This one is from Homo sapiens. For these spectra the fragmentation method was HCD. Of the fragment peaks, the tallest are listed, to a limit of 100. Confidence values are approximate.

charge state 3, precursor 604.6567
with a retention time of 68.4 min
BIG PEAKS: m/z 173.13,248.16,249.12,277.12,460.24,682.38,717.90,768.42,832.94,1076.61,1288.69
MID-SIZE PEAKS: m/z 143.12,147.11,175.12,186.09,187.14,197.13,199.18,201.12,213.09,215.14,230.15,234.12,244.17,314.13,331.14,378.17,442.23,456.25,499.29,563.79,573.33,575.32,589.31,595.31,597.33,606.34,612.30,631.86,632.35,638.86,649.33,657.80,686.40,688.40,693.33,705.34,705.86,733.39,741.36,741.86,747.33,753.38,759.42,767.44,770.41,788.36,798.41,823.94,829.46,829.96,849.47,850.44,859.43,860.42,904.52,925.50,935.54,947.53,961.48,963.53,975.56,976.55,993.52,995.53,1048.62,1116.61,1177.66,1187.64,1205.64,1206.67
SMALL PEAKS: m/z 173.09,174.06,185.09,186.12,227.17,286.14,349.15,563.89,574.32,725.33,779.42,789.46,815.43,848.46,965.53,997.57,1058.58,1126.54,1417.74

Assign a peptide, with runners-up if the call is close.
FETATLRSGYLLPDTK [99%]

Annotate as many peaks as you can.
768.42 -> y14++, 249.12 -> a2+, 460.24 -> y4+, 248.16 -> y2+, 277.12 -> b2+, 832.94 -> y15++, 717.90 -> y13++, 682.38 -> y12++, 147.11 -> y1+, 199.18 -> internal LL-CO, 823.94 -> y15-H2O++, 213.09 -> internal PD, 215.14 -> internal TL, 573.33 -> y5+, 314.13 -> internal PDT, 230.15 -> y2-H2O+, 442.23 -> y4-H2O+, 759.42 -> y14-H2O++, 187.14 -> internal TL-CO, 849.47 -> y7+, 563.79 -> b10++, 378.17 -> b3+, 197.13 -> internal TL-H2O, 575.32 -> y10++, 686.40 -> y6+, 993.52 -> y9+, 631.86 -> y11++, 173.09 -> y3-H2O++, 1126.54 -> b10+, 227.17 -> internal LL, 185.09 -> internal PD-CO

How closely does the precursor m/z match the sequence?
Calculation gives m/z 604.6561, hence an error of +1.0 ppm.

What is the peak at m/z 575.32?
Peak m/z 575.32 -> y10++: the last 10 residues (RSGYLLPDTK), charge 2+.

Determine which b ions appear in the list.
b2, b3 and b10.